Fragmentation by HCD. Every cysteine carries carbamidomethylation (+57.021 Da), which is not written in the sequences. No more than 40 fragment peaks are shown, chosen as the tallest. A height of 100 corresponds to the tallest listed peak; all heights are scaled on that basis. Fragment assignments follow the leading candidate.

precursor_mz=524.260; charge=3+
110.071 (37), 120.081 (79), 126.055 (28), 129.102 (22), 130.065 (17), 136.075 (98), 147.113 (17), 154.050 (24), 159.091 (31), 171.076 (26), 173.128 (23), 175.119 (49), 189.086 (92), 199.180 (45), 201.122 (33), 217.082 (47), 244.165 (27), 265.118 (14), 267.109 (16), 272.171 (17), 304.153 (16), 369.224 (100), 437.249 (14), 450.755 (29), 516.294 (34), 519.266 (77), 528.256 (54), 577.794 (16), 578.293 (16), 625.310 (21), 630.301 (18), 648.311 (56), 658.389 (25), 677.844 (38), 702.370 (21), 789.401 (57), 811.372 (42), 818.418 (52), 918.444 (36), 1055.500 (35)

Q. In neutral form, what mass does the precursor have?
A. 1569.758 Da, found by subtracting 1.00728 from the m/z and multiplying the difference by 3.

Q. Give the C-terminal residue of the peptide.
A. Arginine, written R.

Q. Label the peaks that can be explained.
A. y1 +R at 175.119, y2 +P at 272.171, y3 +P at 369.224, y4 +F at 516.294, y5 +W at 702.370, y6 +S at 789.401, y7 +E at 918.444, y8^2 +H at 528.256, y9^2 +V at 577.794, y11^2 +SL at 677.844, b2 +SE at 217.082, a2 at 189.086, internal SL-CO at 173.128, internal SL at 201.122, internal HE at 267.109, internal SLVH at 437.249, immonium H at 110.071, immonium F at 120.081, immonium W at 159.091, y9^2+i at 578.293

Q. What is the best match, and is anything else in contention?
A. SESLVHESWFPPR (confidence 99%)

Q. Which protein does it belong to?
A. SUN domain-containing protein 2 (SUN2, Q9UH99), residues 71 to 83.

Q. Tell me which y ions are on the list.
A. y1, y2, y3, y4, y5, y6, y7, y8, y9 and y11.

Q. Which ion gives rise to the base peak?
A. The ion at m/z 369.224 is y3, corresponding to the last 3 residues (PPR), charge 1+.